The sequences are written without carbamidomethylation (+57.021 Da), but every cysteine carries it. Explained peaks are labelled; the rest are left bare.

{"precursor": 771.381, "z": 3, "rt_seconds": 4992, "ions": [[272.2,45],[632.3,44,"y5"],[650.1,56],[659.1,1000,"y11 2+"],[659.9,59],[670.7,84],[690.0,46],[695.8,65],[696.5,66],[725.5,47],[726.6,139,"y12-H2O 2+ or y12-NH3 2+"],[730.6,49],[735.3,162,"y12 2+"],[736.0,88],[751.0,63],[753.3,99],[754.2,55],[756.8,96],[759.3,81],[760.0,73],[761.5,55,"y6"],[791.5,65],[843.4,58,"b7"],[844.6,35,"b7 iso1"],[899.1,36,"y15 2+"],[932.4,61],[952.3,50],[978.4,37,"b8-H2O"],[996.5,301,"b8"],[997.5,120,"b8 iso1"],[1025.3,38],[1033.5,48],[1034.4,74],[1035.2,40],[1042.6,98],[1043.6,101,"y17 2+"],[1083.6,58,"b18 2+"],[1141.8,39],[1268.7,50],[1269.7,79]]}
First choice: LLCETLLEPGCQLESLWVK with an aluminium ion in place of three protons (+23.958 Da) (unlocalised) (confidence 40%)

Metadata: Sample source (organism): Homo sapiens. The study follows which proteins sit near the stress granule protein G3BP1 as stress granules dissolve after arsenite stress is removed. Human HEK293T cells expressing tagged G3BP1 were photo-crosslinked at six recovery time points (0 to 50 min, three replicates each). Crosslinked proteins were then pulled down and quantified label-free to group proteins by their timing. Sample details: strain: HEK293T; material: stress granule cores (cells); genotype: Halo-FLAG-G3BP1 expression; treatment: sodium arsenite stress then recovery, VL1 UV crosslinking; dose: 300 µM arsenite, 30 min; extract: anti-FLAG immunoprecipitation of G3BP1-proximal proteins. Enzyme: trypsin. Peptides were fragmented with CID and the spectra were recorded on LTQ Orbitrap. Fragment masses are of low resolution, good to about 0.5 m/z.